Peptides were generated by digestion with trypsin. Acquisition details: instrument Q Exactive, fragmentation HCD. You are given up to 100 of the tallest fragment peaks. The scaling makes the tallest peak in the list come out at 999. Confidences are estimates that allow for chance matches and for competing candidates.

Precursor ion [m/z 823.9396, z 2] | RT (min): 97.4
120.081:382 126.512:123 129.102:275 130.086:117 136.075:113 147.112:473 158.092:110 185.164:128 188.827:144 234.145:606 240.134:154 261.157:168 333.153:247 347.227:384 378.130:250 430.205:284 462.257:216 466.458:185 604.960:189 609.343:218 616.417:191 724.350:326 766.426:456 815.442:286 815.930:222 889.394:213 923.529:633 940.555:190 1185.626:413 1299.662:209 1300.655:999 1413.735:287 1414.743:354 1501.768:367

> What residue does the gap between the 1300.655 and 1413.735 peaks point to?
The gap is 113.080, which matches leucine or isoleucine (L/I), residue mass 113.084.

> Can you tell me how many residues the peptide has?
It has 15 residues.

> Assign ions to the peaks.
147.112 y1 +K, 234.145 y2 +S, 347.227 y3 +L, 462.257 y4 +D, 724.350 y6 +FD, 609.343 y11^2, 766.426 y14^2 +TGR, 430.205 b4, 923.529 b9, 1185.626 b11 +FD, 1300.655 b12 +D, 1413.735 b13 +L, 129.102 y1-H2O, 130.086 y1-NH3, 378.130 FDD internal, 120.081 immonium F, 1414.743 b13 iso1

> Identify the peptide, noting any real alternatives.
DTGRPALIVFDDLSK
Estimated confidence: 99%